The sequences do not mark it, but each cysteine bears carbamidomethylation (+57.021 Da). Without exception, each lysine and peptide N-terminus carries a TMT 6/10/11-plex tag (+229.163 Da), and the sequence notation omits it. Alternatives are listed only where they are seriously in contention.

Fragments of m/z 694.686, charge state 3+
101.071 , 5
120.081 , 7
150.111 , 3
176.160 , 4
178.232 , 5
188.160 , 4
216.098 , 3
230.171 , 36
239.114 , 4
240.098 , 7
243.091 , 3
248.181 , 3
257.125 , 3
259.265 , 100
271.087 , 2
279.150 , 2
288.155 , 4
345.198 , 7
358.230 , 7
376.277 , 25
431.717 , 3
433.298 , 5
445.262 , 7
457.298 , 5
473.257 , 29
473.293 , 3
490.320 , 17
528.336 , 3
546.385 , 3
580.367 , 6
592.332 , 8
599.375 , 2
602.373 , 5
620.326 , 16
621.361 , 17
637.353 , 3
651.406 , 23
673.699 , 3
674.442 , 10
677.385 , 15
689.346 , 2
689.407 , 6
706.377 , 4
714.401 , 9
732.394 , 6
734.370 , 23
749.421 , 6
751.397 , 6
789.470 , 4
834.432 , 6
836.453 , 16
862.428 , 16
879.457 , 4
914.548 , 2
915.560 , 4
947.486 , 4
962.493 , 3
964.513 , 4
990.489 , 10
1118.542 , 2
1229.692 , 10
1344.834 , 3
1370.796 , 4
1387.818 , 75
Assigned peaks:
376.277 → y1 +K
490.320 → y2 +N
621.361 → y3 +M
749.421 → y4 +Q
836.453 → y5 +S
964.513 → y6 +Q
345.198 → b1 +D
473.257 → b2 +Q
620.326 → b3 +F
734.370 → b4 +N
862.428 → b5 +Q
990.489 → b6 +Q
1118.542 → b7 +Q
473.293 → y2-NH3
732.394 → y4-NH3
947.486 → y6-NH3
445.262 → a2
592.332 → a3
706.377 → a4
834.432 → a5
962.493 → a6
101.071 → immonium Q
120.081 → immonium F
230.171 → intact tag
Proposed sequence: DQFNQQQQSQMNK
ID confidence: very high, 99%
Molecular formula: C81[13C]8H142N24[15N]2O29S | Share of listed intensity explained: 43% | Cleavages seen: 12 of 12 | Measured neutral mass: 2081.036 Da | Order taken from the database: none

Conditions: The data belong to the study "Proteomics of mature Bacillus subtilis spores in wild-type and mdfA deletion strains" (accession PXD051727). The biological material was derived from Bacillus subtilis PY79. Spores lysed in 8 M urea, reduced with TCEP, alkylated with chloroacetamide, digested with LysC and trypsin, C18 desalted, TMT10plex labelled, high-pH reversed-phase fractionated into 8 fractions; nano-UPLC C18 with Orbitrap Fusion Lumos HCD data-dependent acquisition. Sample details: strain: PY79; material: mature spores; extract: high pH reversed-phase peptide fraction; fraction: 3. Proteolysis: trypsin.